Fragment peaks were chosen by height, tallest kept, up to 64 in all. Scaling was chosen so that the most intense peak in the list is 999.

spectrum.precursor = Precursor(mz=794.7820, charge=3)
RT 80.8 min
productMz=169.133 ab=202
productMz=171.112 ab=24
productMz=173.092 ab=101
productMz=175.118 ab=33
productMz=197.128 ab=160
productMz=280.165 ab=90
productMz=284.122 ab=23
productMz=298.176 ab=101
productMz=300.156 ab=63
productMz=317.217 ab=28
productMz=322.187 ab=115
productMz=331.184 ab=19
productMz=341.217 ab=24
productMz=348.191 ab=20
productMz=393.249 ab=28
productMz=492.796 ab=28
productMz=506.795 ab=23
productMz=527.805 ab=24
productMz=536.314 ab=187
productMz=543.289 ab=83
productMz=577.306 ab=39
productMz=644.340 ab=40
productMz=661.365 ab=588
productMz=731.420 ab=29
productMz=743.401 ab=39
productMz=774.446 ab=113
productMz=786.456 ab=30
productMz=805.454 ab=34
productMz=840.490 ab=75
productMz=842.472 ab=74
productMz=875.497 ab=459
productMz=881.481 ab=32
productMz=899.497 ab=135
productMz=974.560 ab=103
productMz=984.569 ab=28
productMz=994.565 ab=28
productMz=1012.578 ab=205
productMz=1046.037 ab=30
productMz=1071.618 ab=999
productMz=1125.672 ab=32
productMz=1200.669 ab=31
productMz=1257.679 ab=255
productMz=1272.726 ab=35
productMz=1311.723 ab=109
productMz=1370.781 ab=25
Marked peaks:
m/z 1071.618: y9
m/z 661.365: y5
m/z 875.497: y7
m/z 1257.679: y11
m/z 1012.578: b10
m/z 169.133: PV-CO internal
m/z 536.314: y9++
m/z 197.128: PV internal
m/z 899.497: b9
m/z 322.187: y2
m/z 774.446: y6
m/z 1311.723: b13
m/z 974.560: y8
m/z 298.176: PVT internal
m/z 173.092: b2
m/z 280.165: PVT-H2O internal
m/z 543.289: b5
m/z 842.472: b8
m/z 300.156: LGE internal
m/z 644.340: b6
m/z 743.401: b7
m/z 175.118: y1
m/z 1125.672: b11
m/z 881.481: b9-H2O
m/z 1200.669: y10
m/z 994.565: b10-H2O
m/z 1370.781: y12
m/z 171.112: GI internal
m/z 341.217: GILG internal
m/z 527.805: y9-NH3++
m/z 284.122: GEP internal
m/z 506.795: b10++
m/z 331.184: y5++
Shortlist: {"TAAGK[GG]TVVGILGEPVTLPLEFR": "99%"}
Formula: C108H180N28O32
Calculated monoisotopic mass: 2381.3318 Da
Precursor error: -3.2 ppm
Explained intensity: 92%
Bonds covered: 16 of 21
Source protein: T-lymphocyte surface antigen Ly-9 (Ly9, Q01965)
Residues: 250-271
Precursor neutral mass: 2381.324 Da
Residues whose order the peaks leave open: T1-A2, A3-K5, P18-E20

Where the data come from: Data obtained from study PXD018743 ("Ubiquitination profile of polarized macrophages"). The origin of the sample is Mus musculus. Sample conditions: material: macrophages; treatment: lipopolysaccharide; extract: K-ε-GG ubiquitin remnant peptide enrichment. Proteolysis: trypsin. Instrument: Q Exactive (fragmentation by HCD).